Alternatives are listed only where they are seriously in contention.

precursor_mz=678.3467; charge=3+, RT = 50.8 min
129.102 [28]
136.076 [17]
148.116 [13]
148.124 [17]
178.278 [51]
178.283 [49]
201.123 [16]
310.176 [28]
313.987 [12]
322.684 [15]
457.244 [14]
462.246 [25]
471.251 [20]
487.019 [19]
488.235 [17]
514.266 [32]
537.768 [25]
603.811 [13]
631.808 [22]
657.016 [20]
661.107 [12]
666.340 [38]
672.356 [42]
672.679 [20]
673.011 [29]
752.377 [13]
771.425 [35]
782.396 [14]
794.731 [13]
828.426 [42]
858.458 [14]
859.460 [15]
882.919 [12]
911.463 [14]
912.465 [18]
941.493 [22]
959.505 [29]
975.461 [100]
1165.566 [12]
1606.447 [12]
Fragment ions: 310.176 y2 +YK; 457.244 y3 +F; 514.266 y4 +G; 828.426 y7 +SNL; 975.461 y8 +M(+15.99); 488.235 y8 2+; 537.768 y9 2+ +V; 631.808 y11 2+ +ST; 672.356 b6; 771.425 b7 +V; 858.458 b8 +S; 959.505 b9 +T; 129.102 y1-H2O; 911.463 y8-CH4SO; 941.493 b9-H2O; 471.251 b9-H2O 2+; 657.016 parent-CH4SO 3+; 201.123 internal TV; 136.076 imm(Y); 859.460 b8 isotope
Match: LKDDTVVSTVM(+15.99)SNLGFYK
Certainty: high, 99%
PTMs: oxidation on M11
Calculated mass: 2032.0187 Da
Mass error: -0.2 ppm
Share of listed intensity explained: 58%
From protein: Phosphoglucosamine mutase (glmM, O34824)
Residues: 275-292
Organism: Bacillus subtilis
Order not fixed by the main ion series: L1-V6, S12-L14, Y17-K18

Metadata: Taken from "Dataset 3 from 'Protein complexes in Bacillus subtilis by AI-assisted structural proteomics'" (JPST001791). The sample under study is from Bacillus subtilis subsp. subtilis str. 168. Sample conditions: strain: 168; material: cells, soluble proteome; treatment: in-cell crosslinking with DSSO; extract: crosslinked peptides enriched by cation exchange and size exclusion chromatography. Proteolysis: trypsin. The instrument used was Orbitrap Fusion Lumos.